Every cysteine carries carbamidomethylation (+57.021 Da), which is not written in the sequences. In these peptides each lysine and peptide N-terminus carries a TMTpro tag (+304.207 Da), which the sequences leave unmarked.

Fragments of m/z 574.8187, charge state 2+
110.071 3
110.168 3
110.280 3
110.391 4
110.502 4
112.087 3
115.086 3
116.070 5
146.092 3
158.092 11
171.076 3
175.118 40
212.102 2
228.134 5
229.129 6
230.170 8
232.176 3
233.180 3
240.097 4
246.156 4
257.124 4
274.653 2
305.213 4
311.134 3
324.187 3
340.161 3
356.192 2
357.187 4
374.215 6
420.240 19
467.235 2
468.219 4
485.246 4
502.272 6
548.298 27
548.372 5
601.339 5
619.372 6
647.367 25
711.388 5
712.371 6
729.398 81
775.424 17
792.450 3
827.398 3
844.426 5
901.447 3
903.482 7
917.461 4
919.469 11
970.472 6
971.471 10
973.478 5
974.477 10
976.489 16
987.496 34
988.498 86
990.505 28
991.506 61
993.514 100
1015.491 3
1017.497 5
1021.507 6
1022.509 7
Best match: DQVQQAR
Certainty: very high, 99%
PTMs: only the fixed ones | Elemental formula: C41[13C]7H82N14[15N]2O16 | Calculated mass: 1147.6270 Da | Precursor mass error: -3.6 ppm | Bonds covered: 6 of 6 | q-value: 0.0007 | Protein match: Perilipin-3 (PLIN3, O60664) | Residues: 357-363 | Protein's organism: Homo sapiens | Measured neutral mass: 1147.623 Da
Fragment ions:
ion	m/z
Imm-R-17	112.087
y1-17	158.092
y1	175.118
y2-17	229.129
y2	246.156
tag ion	305.213
int. QVQ	356.192
y3-17	357.187
y3	374.215
b1	420.240
y4-17	485.246
y4	502.272
b2	548.298
y5	601.339
a3	619.372
b3	647.367
y6-17	712.371
y6	729.398
b4	775.424
b5	903.482

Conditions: Sample: Homo sapiens. Proteins were proteolysed with trypsin. Tandem mass spectra were obtained on Orbitrap Exploris 480 by means of HCD fragmentation.